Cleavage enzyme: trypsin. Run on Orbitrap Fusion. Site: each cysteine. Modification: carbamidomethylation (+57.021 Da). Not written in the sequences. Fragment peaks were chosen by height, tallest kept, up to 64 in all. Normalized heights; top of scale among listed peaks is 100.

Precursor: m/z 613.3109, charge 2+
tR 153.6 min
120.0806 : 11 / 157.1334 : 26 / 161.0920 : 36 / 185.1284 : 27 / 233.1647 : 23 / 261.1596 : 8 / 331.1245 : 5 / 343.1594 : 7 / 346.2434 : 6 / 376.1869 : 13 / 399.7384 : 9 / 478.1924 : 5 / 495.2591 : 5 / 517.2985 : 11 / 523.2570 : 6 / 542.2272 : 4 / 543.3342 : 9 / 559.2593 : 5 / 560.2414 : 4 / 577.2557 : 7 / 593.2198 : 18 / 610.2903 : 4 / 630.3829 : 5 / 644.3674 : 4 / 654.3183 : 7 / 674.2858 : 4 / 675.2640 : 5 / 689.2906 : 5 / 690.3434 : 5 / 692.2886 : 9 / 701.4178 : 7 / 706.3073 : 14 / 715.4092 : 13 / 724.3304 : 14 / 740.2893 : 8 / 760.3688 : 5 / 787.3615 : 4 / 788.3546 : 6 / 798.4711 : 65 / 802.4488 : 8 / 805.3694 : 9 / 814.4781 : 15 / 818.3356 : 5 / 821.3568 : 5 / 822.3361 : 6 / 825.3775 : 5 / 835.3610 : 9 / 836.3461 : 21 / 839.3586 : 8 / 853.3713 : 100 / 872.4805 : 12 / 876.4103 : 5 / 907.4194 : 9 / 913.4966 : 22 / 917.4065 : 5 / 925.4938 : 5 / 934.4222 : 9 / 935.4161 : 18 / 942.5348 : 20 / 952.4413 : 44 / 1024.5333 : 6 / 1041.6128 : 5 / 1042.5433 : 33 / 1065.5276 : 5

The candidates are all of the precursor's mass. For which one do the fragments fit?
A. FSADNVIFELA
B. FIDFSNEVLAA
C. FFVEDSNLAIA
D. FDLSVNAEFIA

Answer: B, FIDFSNEVLAA. Matched b and y ions stand at 0 for A, 9 for B, 3 for C and 2 for D.

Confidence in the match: confident, 99%
Ions assigned:
mz,ion
120.08,immonium F
157.13,int(LA-28)
161.09,y2
185.13,int(LA)
233.16,a2
261.16,b2
331.12,int(SNE)
343.16,int(NEV)
376.19,b3
478.19,int(FSNE)
495.26,a4
523.26,b4
610.29,b5
724.33,b6
825.38,a7
835.36,b7-18
836.35,b7-17
853.37,b7
934.42,b8-18
935.42,b8-17
952.44,b8
1065.53,b9